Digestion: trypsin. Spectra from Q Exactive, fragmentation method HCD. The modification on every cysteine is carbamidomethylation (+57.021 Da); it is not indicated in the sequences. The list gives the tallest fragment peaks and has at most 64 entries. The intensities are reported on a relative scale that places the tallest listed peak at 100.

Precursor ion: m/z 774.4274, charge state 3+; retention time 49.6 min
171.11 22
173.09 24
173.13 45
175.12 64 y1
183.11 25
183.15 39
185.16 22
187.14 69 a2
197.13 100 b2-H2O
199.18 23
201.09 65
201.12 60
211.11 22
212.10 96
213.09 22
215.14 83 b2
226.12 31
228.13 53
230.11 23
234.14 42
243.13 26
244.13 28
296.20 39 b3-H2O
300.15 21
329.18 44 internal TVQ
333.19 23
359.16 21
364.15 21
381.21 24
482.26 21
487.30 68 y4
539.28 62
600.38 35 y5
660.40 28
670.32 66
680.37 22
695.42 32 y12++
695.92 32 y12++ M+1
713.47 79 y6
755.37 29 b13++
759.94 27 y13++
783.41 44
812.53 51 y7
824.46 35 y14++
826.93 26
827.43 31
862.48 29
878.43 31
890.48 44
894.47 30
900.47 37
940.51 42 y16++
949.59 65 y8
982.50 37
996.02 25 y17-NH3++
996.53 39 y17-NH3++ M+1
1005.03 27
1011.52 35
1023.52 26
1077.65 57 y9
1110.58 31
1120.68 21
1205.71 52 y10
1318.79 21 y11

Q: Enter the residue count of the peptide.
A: Length: 20 residues.

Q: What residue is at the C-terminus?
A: That is arginine (R).

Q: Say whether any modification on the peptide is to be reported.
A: No, none.

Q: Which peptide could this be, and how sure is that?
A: ITVQTMEEALQQHVLIALQR, probability 0.99

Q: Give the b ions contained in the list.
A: b2 and b13.

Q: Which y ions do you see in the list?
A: y1, y4, y5, y6, y7, y8, y9, y10, y11, y12, y13, y14 and y16.

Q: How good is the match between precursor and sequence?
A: Taking 774.4264 as the calculated m/z, the error equals +1.3 ppm.

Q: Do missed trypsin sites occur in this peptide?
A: Zero missed sites.